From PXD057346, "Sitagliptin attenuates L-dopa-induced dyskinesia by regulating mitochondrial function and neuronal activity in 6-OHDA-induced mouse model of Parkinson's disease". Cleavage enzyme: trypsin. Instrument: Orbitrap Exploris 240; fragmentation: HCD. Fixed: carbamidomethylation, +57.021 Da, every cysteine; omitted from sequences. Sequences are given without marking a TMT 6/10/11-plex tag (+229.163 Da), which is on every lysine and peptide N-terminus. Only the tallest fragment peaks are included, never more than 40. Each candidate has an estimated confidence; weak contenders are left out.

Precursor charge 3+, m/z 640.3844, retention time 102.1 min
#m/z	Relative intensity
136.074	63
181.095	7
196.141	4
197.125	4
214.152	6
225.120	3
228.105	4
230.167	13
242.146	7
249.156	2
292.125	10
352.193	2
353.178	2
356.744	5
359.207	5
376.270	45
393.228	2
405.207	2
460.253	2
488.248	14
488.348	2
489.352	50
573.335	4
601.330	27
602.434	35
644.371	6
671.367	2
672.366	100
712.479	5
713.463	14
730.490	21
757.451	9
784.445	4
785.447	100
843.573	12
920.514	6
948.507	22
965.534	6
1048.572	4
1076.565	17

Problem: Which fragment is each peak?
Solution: 376.270: y1 +K; 489.352: y2 +L; 602.434: y3 +L; 730.490: y4 +Q; 843.573: y5 +I; 359.207: b1 +E; 488.248: b2 +E; 601.330: b3 +L; 672.366: b4 +A; 785.447: b5 +L; 948.507: b6 +Y; 1076.565: b7 +Q; 712.479: y4-H2O; 713.463: y4-NH3; 460.253: a2; 573.335: a3; 644.371: a4; 757.451: a5; 920.514: a6; 1048.572: a7; 214.152: internal QI-CO; 242.146: internal QI; 292.125: internal YQ; 405.207: internal LYQ; 136.074: immonium Y; 230.167: whole tag

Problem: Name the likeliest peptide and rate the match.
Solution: EELALYQIQLLK (0.99)